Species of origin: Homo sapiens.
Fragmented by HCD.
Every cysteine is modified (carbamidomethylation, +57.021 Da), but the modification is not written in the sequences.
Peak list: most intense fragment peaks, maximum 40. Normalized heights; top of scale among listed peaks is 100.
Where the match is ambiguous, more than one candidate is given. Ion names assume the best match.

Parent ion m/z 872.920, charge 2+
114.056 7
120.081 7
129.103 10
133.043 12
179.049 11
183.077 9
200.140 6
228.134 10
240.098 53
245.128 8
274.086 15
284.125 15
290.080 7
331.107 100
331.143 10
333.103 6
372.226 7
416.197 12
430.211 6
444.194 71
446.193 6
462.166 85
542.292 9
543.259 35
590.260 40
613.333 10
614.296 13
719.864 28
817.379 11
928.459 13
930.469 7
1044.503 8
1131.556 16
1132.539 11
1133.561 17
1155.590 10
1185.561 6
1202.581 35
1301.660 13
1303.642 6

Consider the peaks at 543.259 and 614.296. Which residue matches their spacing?
Observed difference: 71.037. Matching residue: alanine (A). Residue mass: 71.037.

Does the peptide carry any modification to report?
Yes, list acetylation on the N-terminus.

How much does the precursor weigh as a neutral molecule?
In daltons, 1743.825, from (m/z − 1.00728) × 2.

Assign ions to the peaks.
y1 179.049 | y4 462.166 | y5 590.260 | y7 817.379 | y8 930.469 | y9 1044.503 | y10 1131.556 | y11 1202.581 | y12 1301.660 | b1 114.056 | b2 274.086 | b3 331.107 | b4 444.194 | b5 543.259 | b6 614.296 | b9 928.459 | b11 1155.590 | y2-H2O 290.080 | y11-NH3 1185.561 | a4 416.197 | int(NL-CO) 200.140 | int(NL) 228.134 | int(PGE) 284.125 | int(CGL) 331.143 | int(CGLV) 430.211 | imm. C(cam) 133.043

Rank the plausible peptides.
(ac)-ACGLVASNLNLKPGEC 99%

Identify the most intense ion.
m/z 331.107 is b3: the first 3 residues (ACG), charge 1+.

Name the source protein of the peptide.
Galectin-1 (LGALS1, P09382), residues 2 to 17.